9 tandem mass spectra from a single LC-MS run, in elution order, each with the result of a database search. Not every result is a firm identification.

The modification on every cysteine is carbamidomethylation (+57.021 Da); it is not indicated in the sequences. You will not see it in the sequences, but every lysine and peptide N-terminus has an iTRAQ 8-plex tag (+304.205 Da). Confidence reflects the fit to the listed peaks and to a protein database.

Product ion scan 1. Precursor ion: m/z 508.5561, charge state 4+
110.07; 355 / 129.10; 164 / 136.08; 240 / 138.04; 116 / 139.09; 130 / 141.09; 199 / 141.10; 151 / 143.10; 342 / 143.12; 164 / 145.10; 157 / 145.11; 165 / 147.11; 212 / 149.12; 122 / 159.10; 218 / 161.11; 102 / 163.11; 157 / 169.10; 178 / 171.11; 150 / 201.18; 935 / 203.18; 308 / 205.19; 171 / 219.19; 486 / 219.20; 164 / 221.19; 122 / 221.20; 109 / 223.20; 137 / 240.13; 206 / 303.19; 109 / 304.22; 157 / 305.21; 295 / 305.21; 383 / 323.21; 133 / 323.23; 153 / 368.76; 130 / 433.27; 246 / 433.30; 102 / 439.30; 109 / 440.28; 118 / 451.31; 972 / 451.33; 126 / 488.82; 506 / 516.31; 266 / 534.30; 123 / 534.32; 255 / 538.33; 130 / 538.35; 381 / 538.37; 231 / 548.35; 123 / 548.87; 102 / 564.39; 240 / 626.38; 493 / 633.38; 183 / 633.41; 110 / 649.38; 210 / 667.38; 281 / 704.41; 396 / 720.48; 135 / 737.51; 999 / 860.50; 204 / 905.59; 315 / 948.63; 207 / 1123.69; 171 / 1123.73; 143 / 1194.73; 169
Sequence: KPAAFAGIESK
Assignment confidence: 99%
Explained peaks:
b1 737.51
y1 451.31
b4²⁺ 488.82
b7²⁺ 626.38
whole tag 305.21
y2 538.35
b3 905.59
y3 667.38
y3-H2O 649.38
int PAA 240.13
b5 1123.69
b6 1194.73
y1-H2O 433.30

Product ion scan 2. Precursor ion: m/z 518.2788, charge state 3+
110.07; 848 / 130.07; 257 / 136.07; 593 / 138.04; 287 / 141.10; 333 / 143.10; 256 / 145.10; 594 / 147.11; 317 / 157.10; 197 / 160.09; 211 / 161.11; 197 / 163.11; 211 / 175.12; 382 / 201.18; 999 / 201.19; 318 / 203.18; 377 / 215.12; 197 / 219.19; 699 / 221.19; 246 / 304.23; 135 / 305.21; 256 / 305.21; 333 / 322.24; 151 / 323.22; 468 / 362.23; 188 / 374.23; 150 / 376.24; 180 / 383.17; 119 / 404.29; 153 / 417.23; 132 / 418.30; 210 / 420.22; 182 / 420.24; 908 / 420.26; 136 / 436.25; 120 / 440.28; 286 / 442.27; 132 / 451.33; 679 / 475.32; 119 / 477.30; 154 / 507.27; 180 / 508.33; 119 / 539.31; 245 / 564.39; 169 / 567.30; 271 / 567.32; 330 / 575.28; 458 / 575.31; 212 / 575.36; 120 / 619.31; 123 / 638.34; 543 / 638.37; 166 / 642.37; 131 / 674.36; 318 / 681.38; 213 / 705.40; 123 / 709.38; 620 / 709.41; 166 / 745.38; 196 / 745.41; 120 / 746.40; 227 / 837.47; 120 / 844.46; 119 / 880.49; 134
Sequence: DFAAVAVGTNQR
Assignment confidence: 95%
Explained peaks:
b1 420.24
b4 709.38
b3 638.34
y1 175.12
whole tag 305.21
y6 674.36
y11²⁺ 567.30
a2 539.31
y3 417.23
y8 844.46

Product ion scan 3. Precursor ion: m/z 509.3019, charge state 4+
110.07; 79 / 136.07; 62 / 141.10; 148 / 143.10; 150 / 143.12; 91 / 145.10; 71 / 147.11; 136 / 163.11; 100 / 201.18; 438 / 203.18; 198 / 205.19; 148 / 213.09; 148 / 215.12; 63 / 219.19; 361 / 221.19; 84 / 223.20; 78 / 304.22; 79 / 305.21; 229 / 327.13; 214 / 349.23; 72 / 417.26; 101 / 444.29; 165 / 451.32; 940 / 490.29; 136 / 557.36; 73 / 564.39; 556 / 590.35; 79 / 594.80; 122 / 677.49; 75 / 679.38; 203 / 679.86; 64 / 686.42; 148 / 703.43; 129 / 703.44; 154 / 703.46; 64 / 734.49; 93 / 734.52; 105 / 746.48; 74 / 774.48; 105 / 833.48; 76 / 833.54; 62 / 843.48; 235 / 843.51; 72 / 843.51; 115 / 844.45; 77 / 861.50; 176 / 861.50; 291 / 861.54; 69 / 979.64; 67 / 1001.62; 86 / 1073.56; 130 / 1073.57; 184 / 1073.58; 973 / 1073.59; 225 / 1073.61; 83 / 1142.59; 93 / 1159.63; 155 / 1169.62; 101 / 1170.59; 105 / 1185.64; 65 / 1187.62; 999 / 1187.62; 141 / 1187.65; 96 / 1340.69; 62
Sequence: RLEASPDNIGILK
Assignment confidence: 99%
Explained peaks:
y1 451.32
y2 564.39
b5 861.50
b7 1073.59
int PDN 327.13
b10²⁺ 679.38
a8 1159.63
b3 703.44
b3-NH3 686.42
b8 1187.62
y4 734.52
b8-NH3 1170.59
b4 774.48
b8-H2O 1169.62
y3 677.49
b2-NH3 557.36
b5-H2O 843.51
b10-NH3 1340.69

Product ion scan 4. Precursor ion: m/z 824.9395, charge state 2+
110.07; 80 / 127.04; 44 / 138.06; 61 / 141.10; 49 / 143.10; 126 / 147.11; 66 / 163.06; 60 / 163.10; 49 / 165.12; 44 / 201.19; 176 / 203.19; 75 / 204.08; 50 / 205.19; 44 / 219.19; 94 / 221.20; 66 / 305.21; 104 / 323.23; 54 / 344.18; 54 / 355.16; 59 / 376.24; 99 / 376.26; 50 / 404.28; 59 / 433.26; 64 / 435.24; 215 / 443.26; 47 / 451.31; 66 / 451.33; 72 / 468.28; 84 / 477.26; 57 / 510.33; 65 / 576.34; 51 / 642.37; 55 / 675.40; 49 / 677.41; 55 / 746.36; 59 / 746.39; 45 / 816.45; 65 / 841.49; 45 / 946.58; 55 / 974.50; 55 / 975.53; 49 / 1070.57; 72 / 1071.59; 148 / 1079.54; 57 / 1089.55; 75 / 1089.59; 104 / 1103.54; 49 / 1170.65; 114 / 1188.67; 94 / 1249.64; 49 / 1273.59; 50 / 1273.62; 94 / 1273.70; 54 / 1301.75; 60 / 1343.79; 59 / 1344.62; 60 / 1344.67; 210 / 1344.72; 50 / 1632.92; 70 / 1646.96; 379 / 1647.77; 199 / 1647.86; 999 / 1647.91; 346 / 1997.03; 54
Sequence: AGIELDEEELAR
Assignment confidence: 90%
Explained peaks:
whole tag 305.21
b1 376.24
y11 1273.62
y6 746.36
y8 974.50
b4 675.40
y9 1103.54

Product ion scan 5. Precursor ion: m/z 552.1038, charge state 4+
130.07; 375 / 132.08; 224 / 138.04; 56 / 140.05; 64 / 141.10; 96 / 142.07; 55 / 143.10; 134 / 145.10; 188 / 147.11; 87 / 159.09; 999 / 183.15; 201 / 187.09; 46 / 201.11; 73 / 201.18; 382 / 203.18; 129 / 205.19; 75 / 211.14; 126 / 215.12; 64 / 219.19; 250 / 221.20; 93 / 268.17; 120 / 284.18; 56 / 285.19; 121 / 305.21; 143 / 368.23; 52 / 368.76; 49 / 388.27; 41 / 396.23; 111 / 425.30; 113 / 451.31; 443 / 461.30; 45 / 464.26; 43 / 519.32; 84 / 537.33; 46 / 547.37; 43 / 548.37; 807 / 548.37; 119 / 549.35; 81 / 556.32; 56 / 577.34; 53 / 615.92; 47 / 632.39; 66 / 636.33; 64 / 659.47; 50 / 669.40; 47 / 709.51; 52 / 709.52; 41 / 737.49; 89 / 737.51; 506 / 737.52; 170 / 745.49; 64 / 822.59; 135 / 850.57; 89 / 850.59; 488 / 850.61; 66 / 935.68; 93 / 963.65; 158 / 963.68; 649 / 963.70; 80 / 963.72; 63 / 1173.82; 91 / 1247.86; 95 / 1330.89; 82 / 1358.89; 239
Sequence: KIIPLGQWLPK
Assignment confidence: 99%
Explained peaks:
immonium W 159.09
b3 963.68
b2 850.59
y1 451.31
b7 1358.89
b1 737.52
whole tag 305.21
a2 822.59
int PLG 268.17
y2 548.37
int PLGQ 396.23
a3 935.68
b5 1173.82
a7 1330.89
b6²⁺ 615.92
a1 709.52

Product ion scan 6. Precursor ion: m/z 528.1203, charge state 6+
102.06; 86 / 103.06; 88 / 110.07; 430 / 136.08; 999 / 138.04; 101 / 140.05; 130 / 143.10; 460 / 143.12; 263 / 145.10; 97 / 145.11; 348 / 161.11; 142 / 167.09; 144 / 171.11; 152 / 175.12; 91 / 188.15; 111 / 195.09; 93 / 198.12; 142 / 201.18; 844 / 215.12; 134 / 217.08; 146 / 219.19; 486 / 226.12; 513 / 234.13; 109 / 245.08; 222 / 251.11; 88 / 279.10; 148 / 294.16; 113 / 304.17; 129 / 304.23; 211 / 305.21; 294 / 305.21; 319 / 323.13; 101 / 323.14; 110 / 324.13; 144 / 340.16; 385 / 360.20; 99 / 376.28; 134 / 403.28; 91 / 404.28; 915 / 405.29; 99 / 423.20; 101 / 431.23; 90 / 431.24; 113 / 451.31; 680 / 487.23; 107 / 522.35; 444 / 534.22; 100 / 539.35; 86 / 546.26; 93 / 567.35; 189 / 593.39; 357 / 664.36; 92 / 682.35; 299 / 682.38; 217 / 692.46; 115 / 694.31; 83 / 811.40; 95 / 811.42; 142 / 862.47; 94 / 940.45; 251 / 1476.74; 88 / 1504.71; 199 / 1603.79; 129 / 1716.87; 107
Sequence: VYDEELQEGHVLVVPQNFAVAAK
Assignment confidence: 99%
Explained peaks:
immonium Y 136.08
b1 404.28
y1 451.31
y2 522.35
immonium H 110.07
y3 593.39
whole tag 305.21
b5 940.45
b3 682.38
b10 1504.71
b2 567.35
b4 811.42
a1 376.28
b11 1603.79
y4 692.46
int GHV 294.16
b12 1716.87
int EGHV 423.20
b3-H2O 664.36
a2 539.35

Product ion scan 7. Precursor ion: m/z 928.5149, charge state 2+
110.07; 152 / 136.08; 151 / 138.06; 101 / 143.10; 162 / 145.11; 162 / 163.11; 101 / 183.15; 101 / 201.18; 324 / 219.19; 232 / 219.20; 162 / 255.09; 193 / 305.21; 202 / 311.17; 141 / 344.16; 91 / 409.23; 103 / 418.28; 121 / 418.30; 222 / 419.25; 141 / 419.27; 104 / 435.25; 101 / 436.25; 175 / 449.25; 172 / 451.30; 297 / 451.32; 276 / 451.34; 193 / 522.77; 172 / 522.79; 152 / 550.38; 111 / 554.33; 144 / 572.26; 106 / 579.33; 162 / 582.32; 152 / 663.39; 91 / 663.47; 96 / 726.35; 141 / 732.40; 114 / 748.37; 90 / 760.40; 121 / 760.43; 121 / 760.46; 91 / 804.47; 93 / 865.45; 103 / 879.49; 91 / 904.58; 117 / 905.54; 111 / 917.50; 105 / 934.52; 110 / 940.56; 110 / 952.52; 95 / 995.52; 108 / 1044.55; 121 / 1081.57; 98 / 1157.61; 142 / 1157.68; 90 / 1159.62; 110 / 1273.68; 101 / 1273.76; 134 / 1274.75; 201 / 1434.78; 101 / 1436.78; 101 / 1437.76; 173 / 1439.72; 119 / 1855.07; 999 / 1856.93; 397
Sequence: LSAVEVLNHPWMR
Assignment confidence: 75%
Explained peaks:
b1 418.30
whole tag 305.21
immonium H 110.07
y5 726.35
y4-NH3 572.26
b5 804.47

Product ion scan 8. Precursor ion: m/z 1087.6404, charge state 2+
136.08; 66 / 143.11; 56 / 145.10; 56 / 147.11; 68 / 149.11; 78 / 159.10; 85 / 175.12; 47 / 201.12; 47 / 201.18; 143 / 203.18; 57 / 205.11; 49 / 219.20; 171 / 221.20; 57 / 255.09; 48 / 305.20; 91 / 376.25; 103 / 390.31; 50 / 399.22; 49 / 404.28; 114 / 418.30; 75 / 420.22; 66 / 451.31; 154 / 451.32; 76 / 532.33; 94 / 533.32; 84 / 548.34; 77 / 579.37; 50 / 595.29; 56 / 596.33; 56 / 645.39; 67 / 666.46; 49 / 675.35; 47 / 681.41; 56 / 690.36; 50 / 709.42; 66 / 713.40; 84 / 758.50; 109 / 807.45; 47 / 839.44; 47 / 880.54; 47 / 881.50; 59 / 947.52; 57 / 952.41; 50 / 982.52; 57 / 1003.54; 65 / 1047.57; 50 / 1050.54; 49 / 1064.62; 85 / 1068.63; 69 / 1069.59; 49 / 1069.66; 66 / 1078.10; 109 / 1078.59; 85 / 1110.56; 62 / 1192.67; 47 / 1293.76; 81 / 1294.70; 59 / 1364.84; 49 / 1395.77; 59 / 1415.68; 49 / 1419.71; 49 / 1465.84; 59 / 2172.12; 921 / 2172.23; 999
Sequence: GSFITATGALATLSGAK
Assignment confidence: 90%
Explained peaks:
y11 1293.76
y1 451.32
b4 709.42
y13 1465.84
b12 1395.77
b6 881.50
b3 596.33
y3 579.37
y6 880.54

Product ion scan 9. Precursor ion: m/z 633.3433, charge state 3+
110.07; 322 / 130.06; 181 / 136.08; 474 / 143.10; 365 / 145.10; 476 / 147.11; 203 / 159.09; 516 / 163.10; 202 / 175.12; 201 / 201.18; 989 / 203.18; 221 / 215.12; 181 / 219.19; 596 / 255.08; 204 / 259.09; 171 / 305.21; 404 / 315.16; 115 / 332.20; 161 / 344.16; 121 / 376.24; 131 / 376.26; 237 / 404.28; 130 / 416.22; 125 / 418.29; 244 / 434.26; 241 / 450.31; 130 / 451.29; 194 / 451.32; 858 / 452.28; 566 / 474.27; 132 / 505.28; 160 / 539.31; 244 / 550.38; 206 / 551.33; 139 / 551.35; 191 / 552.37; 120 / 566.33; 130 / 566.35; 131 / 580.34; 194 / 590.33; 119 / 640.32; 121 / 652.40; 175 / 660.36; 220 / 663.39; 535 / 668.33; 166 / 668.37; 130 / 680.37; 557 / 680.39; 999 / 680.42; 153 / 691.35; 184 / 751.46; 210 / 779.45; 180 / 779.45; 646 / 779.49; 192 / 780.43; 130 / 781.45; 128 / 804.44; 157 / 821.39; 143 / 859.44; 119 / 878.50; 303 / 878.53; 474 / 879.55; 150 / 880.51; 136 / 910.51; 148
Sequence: AYELESLQSVIADR
Assignment confidence: 60%
Explained peaks:
y12²⁺ 680.37
immonium Y 136.08
b2 539.31
y6 660.36
y1 175.12
y4 474.27
b3 668.37
b4 781.45
y3-NH3 344.16

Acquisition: Organism(s): Arachis hypogaea. iTRAQ-labelled peptides pooled, fractionated by high-pH (pH 9.8) reversed-phase HPLC on a Prominence system, fractions analysed on a TripleTOF 5600. The sample: run type: fraction series; material: shell; extract: high-pH reversed-phase peptide fraction; itraq channels: mixed treatment conditions. Protease for the digest: trypsin. Recorded on TripleTOF 5600.